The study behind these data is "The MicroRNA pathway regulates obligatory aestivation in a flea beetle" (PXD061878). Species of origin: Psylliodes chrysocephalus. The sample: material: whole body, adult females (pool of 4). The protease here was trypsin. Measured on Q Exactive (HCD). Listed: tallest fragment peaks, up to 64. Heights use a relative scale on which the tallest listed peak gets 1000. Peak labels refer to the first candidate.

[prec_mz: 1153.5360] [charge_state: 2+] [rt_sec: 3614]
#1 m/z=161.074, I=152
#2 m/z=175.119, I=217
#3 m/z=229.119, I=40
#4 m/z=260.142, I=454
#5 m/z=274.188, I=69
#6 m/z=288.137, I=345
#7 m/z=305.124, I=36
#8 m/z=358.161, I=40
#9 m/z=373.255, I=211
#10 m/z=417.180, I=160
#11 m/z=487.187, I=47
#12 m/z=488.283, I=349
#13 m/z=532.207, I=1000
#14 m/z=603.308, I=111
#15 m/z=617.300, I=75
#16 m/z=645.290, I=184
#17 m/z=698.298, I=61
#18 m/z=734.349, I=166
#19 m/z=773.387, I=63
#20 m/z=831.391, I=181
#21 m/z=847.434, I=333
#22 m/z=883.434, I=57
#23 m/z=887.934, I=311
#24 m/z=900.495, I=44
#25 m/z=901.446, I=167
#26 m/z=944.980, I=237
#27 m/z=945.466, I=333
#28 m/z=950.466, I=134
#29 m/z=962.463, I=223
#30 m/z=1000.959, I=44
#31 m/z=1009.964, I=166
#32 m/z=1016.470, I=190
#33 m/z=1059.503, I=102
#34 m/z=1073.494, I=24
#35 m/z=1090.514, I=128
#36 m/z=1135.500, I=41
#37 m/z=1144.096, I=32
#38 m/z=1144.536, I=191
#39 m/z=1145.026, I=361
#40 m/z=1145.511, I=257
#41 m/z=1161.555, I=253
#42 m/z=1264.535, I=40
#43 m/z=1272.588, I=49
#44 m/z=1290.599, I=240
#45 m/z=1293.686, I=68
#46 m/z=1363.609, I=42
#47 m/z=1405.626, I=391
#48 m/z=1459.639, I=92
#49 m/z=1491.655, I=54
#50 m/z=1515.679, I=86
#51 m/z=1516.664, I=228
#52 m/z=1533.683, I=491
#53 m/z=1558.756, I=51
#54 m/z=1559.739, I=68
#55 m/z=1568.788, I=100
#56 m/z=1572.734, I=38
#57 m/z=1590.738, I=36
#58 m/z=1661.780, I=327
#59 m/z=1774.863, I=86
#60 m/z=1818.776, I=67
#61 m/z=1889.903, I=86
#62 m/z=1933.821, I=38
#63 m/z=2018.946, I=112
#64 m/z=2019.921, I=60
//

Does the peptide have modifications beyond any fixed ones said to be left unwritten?
Yes, the peptide bears carbamidomethylation on the N-terminus.

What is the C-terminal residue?
Residue: arginine (R).

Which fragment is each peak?
175.12 [y1+], 274.19 [y2+], 373.26 [y3+], 488.28 [y4+], 603.31 [y5+], 734.35 [y6+], 847.43 [y7+], 962.46 [y8+], 1090.51 [y9+], 1161.56 [y10+], 1290.60 [y11+], 1405.63 [y12+], 1533.68 [y13+], 1661.78 [y14+], 831.39 [y14++], 1774.86 [y15+], 887.93 [y15++], 1889.90 [y16+], 2018.95 [y17+], 1009.96 [y17++], 1059.50 [y18++], 288.14 [b2+], 417.18 [b3+], 532.21 [b4+], 645.29 [b5+], 773.39 [b6+], 901.45 [b7+], 1016.47 [b8+], 1145.51 [b9+], 1459.64 [b12+], 1572.73 [b13+], 1818.78 [b15+], 1933.82 [b16+], 1073.49 [y9-NH3+], 1272.59 [y11-H2O+], 1515.68 [y13-H2O+], 1516.66 [y13-NH3+], 1000.96 [y17-H2O++], 883.43 [b7-H2O+], 161.07 [a1+], 260.14 [a2+], 617.30 [a5+], 1144.54 [prec-H2O++], 1145.03 [prec-NH3++], 229.12 [int(VE)], 358.16 [int(EDL)]

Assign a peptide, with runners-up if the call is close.
[Carbamidomethyl]-MVEDLKQDEAQDLMDDVVR - fairly confident